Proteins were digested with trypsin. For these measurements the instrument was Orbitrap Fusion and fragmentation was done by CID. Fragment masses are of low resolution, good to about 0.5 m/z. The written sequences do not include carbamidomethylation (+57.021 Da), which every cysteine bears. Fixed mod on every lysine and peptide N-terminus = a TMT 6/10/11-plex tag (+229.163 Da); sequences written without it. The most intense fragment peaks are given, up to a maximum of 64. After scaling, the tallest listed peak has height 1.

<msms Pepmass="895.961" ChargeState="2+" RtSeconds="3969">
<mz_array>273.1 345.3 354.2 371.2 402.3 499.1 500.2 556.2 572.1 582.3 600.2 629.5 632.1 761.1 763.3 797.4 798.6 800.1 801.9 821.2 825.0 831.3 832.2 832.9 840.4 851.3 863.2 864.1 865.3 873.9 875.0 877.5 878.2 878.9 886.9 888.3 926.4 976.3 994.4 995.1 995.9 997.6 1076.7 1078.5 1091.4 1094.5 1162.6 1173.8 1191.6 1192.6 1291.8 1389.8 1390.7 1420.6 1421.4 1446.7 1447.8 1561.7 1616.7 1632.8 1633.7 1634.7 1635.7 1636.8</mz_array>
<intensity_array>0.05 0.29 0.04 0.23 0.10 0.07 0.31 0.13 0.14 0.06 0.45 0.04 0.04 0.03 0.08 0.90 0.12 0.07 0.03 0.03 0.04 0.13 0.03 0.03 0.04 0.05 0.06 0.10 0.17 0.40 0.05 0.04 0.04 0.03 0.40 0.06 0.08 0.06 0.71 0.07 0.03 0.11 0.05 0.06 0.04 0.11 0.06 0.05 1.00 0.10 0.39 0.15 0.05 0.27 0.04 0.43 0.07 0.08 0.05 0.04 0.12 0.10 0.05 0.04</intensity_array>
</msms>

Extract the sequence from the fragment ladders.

The precursor ion at m/z 895.961 carries charge 2+, so its neutral mass is 1789.907 Da.

y ladder, read from the C-terminal end, beginning with water plus a proton (19.018):
y(n) 371.2: +352.2 = a gap that this step does not resolve
y(n) 500.2: +129.0 = E
y(n) 629.5: +129.3 = E
y(n) 797.4: +167.9 = possibly A + P (order not shown)
y(n) 926.4: +129.0 = E
y(n) 997.6: +71.2 = A
y(n) 1094.5: +96.9 = P
y(n) 1191.6: +97.1 = P
y(n) 1389.8: +198.2 = possibly P + T, or V + V (order not shown)
y(n) 1446.7: +56.9 = G
From the final y ion to the whole peptide (MH+): 344.2 = D with the terminal +229.16

b series, N-terminal residue first, counted from a proton (1.007):
b1 345.3: +344.3 = D with the terminal +229.16
b2 402.3: +57.0 = G
b4 600.2: +197.9 = possibly P + T, or V + V (order not shown)
b(n) 865.3: +265.1 = possibly H + Q (order not shown)
b(n) 994.4: +129.1 = E
b(n) 1091.4: +97.0 = P
b(n) 1162.6: +71.2 = A
b(n) 1291.8: +129.2 = E
b(n) 1420.6: +128.8 = E
b(n) 1616.7: +196.1 = possibly P + V (order not shown)
From: last b ion; to: whole peptide (MH+ - H2O); difference: 156.2 = R

From these steps alone: DG(197.9 Da)PPAEPAEE(196.1 Da)R.

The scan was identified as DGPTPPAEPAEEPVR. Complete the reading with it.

Gap 197.9 -> PT (198.100)
Gap 196.1 -> PV (196.121)
Its calculated mass is 1789.905 Da, and the precursor gives 1789.907.

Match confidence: very high
Fragment annotation: 371.2 y3 +PVR; 500.2 y4 +E; 629.5 y5 +E; 797.4 y7 +PA; 926.4 y8 +E; 997.6 y9 +A; 1094.5 y10 +P; 1191.6 y11 +P; 1389.8 y13 +PT; 1446.7 y14 +G; 345.3 b1 +D; 402.3 b2 +G; 600.2 b4 +PT; 865.3 b7 +PPA; 994.4 b8 +E; 1091.4 b9 +P; 1162.6 b10 +A; 1291.8 b11 +E; 1420.6 b12 +E; 1616.7 b14 +PV; 354.2 y3-NH3; 1076.7 y10-H2O; 1173.8 y11-H2O; 582.3 b4-H2O; 572.1 a4; 886.9 parent-H2O^2; 798.6 y7 iso1; 1192.6 y11 iso1; 1390.7 y13 iso1; 1447.8 y14 iso1